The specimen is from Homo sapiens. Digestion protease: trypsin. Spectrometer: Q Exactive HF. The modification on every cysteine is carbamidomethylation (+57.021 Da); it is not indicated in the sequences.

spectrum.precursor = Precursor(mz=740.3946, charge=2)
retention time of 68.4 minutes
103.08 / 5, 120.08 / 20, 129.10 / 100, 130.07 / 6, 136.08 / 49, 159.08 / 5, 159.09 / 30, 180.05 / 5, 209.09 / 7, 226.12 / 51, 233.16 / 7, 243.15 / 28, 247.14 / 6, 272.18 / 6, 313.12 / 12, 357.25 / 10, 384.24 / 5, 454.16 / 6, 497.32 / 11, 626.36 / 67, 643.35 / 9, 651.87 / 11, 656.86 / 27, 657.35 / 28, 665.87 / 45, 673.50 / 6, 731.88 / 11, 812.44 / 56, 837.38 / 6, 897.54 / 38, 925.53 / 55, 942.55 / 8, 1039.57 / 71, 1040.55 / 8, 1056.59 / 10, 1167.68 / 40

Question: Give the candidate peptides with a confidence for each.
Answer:
1) RNLIEWLNKYM 99%

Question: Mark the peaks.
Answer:
313.12  y2
384.24  b3
497.32  b4
626.36  b5
812.44  b6
925.53  b7
1039.57  b8
1167.68  b9
665.87  b10^2
656.86  b10-H2O^2
657.35  b10-NH3^2
731.88  parent-NH3^2
243.15  internal NK
136.08  imm Y
159.09  imm W

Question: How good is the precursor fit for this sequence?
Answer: m/z (calc) = 740.3925; error = +2.9 ppm.

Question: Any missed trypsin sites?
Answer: It contains 2, located after R1 and K9.